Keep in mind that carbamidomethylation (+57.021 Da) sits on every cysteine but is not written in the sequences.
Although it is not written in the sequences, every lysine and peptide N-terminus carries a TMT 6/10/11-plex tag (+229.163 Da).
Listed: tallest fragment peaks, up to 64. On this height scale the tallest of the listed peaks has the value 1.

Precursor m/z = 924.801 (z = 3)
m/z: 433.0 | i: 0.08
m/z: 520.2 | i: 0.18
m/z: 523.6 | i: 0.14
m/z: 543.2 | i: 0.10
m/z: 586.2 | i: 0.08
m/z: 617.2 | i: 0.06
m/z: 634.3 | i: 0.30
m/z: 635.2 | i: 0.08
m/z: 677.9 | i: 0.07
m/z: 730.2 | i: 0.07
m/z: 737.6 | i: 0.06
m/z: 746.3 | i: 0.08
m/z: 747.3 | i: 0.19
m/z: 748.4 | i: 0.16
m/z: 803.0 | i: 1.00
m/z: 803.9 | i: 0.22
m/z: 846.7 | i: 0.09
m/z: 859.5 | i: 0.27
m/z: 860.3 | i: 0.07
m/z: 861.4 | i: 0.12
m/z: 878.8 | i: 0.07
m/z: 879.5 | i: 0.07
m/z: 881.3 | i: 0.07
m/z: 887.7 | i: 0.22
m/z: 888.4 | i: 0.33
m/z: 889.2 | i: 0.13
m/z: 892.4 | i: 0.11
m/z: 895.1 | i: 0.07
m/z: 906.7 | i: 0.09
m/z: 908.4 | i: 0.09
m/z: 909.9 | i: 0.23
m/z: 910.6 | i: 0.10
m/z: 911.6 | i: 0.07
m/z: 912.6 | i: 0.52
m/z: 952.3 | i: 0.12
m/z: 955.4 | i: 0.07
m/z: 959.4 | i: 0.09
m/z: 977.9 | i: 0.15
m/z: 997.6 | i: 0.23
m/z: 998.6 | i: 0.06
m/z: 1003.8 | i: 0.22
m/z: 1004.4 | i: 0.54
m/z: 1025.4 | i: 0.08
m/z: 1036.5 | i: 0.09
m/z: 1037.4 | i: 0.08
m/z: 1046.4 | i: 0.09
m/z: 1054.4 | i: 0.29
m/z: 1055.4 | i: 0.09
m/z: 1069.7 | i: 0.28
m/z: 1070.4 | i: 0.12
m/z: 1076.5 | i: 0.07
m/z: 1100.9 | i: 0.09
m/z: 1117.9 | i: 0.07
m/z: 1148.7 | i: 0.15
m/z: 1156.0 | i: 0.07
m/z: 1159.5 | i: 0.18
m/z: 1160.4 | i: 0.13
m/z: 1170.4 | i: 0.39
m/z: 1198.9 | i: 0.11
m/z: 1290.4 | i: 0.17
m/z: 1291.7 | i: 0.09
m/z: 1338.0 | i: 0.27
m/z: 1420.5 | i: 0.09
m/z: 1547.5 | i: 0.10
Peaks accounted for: 433.0 -> y2; 520.2 -> y3; 523.6 -> b6(2+); 586.2 -> b3; 617.2 -> y4-NH3; 634.3 -> y4; 635.2 -> y4 iso1; 730.2 -> y5-NH3; 746.3 -> b4; 747.3 -> y5; 803.0 -> b11(2+); 859.5 -> b12(2+); 860.3 -> b5; 878.8 -> b13-H2O(2+); 888.4 -> b13(2+); 892.4 -> y6-H2O; 997.6 -> y7; 998.6 -> y7 iso1; 1004.4 -> b15-H2O(2+) or y16-H2O(2+); 1036.5 -> y8-H2O; 1046.4 -> b6; 1054.4 -> y8; 1055.4 -> y8 iso1; 1069.7 -> b16(2+); 1159.5 -> b7; 1160.4 -> b7 iso1; 1170.4 -> b18(2+); 1290.4 -> b8; 1547.5 -> b10
Peptide call: EQVCNWLMEQGLGSYLNSGK isolated at M+1
Conf.: 0.85
Runners-up: anything else 0.15
Mods: only the fixed ones | Chemical formula: C115[13C]8H193N29[15N]2O37S2 | Calculated monoisotopic mass: 2770.3824 Da | Intensity explained: 57% | Source protein: Liprin-beta-1 (PPFIBP1, Q86W92) | Species: Homo sapiens | Measured neutral mass: 2771.381 Da (M+1 peak) | Order not fixed by the main ion series: E1-V3, E9-Q10, S14-Y15, G19-K20

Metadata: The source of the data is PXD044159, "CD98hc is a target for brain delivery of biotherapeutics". Sample from Homo sapiens. The protease here was trypsin. Acquired on Orbitrap Fusion with CID. Low-resolution MS/MS; allow 0.5 m/z on fragment masses.